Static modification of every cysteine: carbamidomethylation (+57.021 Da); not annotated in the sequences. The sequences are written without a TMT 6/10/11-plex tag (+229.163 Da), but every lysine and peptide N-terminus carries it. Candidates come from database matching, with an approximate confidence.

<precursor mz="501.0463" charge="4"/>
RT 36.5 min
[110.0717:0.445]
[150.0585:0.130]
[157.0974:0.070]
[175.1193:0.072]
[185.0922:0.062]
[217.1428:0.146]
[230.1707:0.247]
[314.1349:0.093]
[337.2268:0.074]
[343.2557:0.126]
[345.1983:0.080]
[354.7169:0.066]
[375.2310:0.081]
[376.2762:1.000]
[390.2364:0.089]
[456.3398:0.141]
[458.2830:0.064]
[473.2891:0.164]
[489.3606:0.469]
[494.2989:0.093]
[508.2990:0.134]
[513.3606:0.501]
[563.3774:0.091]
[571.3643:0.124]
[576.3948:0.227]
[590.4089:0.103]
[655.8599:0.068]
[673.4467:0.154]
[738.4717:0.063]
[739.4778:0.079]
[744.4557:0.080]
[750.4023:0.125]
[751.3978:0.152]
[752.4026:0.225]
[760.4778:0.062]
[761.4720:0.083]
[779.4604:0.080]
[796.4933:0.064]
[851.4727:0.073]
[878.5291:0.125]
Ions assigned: 376.2762 = y1 +K | 489.3606 = y2 +L | 576.3948 = y3 +S | 673.4467 = y4 +P | 337.2268 = y4++ | 760.4778 = y5 +S | 345.1983 = b1 +D | 458.2830 = b2 +L | 571.3643 = b3 +L | 354.7169 = b4++ +H | 779.4604 = b5 +A | 390.2364 = b5++ | 878.5291 = b6 +V | 508.2990 = b7++ +H | 655.8599 = b10-H2O++ | 157.0974 = internal-SP-CO | 185.0922 = internal-SP | 314.1349 = internal-PES | 110.0717 = H immonium | 230.1707 = whole tag
Sequence: DLLHAVHPESPSLK
Reliability: 99%
Close rivals: -
Modifications: only the fixed ones
Elemental formula: C85[13C]8H151N21[15N]2O25
Precursor mass error: +5.0 ppm
Explained intensity: 59%
Bonds covered: 12 of 13
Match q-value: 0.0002
Order taken from the database: P8-E9

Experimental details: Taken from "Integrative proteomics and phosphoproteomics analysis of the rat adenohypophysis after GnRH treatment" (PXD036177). Organism of origin: Rattus norvegicus. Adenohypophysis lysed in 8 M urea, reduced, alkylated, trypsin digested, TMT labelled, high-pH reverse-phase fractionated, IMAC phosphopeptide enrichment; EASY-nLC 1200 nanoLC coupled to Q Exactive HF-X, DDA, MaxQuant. Recorded for this sample: material: adenohypophysis; multiplexed conditions: negative control and GnRH (gonadorelin) treated. Enzyme used for proteolysis: trypsin. Fragmented by HCD.